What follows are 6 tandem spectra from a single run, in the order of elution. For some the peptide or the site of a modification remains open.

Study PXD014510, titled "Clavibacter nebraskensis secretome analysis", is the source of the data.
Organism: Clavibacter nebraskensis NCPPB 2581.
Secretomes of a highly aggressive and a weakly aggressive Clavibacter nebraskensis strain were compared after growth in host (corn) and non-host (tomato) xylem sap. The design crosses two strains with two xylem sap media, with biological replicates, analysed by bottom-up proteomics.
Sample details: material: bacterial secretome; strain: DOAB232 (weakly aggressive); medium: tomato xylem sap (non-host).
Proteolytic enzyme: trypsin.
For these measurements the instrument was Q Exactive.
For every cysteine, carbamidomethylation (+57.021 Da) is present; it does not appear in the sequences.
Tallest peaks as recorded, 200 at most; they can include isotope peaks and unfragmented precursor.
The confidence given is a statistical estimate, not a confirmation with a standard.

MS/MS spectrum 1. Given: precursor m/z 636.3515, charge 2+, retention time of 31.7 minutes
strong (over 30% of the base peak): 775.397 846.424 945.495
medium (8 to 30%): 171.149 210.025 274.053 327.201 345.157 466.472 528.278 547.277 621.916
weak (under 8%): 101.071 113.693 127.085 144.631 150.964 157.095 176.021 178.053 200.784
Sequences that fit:
1. VVQVAVETVGDR - 90%
Mods: none
Precursor mass error: +0.3 ppm
Bond coverage: 4 of 11
From protein: Dihydrodipicolinate synthase (dapX, A0AAI9EJQ2)
Stretches of unproven order: V1-Q3, V6-E7, T8-R12
Explained peaks: 101.07 [imm. Q], 157.10 [int. VG], 171.15 [a2], 327.20 [b3], 528.28 [y10-H2O^2], 547.28 [y5], 775.40 [y7], 846.42 [y8], 945.50 [y9]

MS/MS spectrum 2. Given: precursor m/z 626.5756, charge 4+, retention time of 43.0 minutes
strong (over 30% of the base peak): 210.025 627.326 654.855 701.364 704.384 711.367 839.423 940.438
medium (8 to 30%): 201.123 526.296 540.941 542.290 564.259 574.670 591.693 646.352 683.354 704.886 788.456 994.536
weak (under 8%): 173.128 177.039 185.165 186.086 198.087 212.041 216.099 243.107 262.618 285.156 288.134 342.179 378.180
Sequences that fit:
1. VGQQIGQVGNTGASTGPHLHFEIR - 60%
Explained peaks: 198.09 [int. GAS-H2O], 216.10 [int. GAS], 285.16 [b3], 342.18 [y5-H2O^2], 526.30 [b5], 683.35 [y5-H2O], 701.36 [y5], 711.37 [b7]

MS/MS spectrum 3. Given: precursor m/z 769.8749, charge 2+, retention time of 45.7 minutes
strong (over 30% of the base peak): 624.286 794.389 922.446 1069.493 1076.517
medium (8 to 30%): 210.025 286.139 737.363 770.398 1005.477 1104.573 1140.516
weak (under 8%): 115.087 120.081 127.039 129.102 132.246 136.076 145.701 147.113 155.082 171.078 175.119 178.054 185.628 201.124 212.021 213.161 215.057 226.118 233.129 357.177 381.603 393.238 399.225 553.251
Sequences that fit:
1. ADVLAM[+15.9949]QGIACAFR - 99%
Mods: oxidation on M6
Precursor mass error: -1.9 ppm
Bond coverage: 9 of 13
From protein: Hypothetical secreted protein (CMN_01119, A0AAI9EIQ7)
Stretches of unproven order: A1-V3, C11-F13
Explained peaks: 120.08 [imm. F], 175.12 [y1], 286.14 [b3], 399.23 [b4], 553.25 [y4], 624.29 [y5], 737.36 [y6], 794.39 [y7], 922.45 [y8], 1069.49 [y9], 1076.52 [y10-CH4SO], 1140.52 [y10]

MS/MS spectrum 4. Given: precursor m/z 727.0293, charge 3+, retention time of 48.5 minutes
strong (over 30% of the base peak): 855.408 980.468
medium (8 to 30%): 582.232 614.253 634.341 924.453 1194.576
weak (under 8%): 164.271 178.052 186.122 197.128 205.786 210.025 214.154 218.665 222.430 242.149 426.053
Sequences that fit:
1. QIPTTMNSINVGSAMTSVEAK - 60%
Explained peaks: 214.15 [a2], 242.15 [b2], 634.34 [y6], 855.41 [b8-H2O], 980.47 [y10]

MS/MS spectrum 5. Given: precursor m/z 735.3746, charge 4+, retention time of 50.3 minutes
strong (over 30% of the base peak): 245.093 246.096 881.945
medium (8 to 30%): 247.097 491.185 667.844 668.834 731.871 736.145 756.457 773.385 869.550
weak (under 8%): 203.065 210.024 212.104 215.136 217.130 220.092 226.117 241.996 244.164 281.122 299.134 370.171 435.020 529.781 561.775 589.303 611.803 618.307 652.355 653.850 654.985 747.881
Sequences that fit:
1. IPAGQTM[+15.9949]HVGLNVAGTQAPSNPVLTFTSN - 60%
Explained peaks: 203.07 [y2-NH3], 220.09 [y2], 226.12 [int. PAG], 281.12 [int. PSN-H2O], 299.13 [int. PSN], 370.17 [int. APSN], 618.31 [b12^2], 667.84 [b13^2], 731.87 [b15^2], 773.39 [b16-H2O^2], 881.95 [b18^2]

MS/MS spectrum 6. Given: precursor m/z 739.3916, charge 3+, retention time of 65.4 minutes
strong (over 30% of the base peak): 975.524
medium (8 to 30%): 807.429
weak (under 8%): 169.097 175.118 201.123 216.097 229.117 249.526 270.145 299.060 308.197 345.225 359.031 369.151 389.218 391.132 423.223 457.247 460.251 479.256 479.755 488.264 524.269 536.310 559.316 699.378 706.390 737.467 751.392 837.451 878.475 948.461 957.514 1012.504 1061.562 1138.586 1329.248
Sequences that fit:
1. DLVNTPPLDLYPATFVDAVR - 90%
Mods: none
Precursor mass error: +0.2 ppm
Bond coverage: 11 of 19
From protein: Probable cytosol aminopeptidase (pepA, A0AAI8ZIF5)
Stretches of unproven order: D1-L2, V3-T5, P6-L10, A18-V19
Explained peaks: 169.10 [int. PA], 175.12 [y1], 201.12 [a2], 216.10 [int. NT], 229.12 [b2], 270.15 [int. PAT], 308.20 [int. PPL], 345.23 [y3], 423.22 [int. PPLD], 460.25 [y4], 479.26 [y9-H2O^2], 479.76 [y9-NH3^2], 488.26 [y9^2], 536.31 [int. PPLDL], 559.32 [y5], 706.39 [y6], 807.43 [y7], 837.45 [y15^2], 878.48 [y8], 948.46 [b9-NH3], 957.51 [y9-H2O], 975.52 [y9], 1061.56 [b10-NH3], 1138.59 [y10]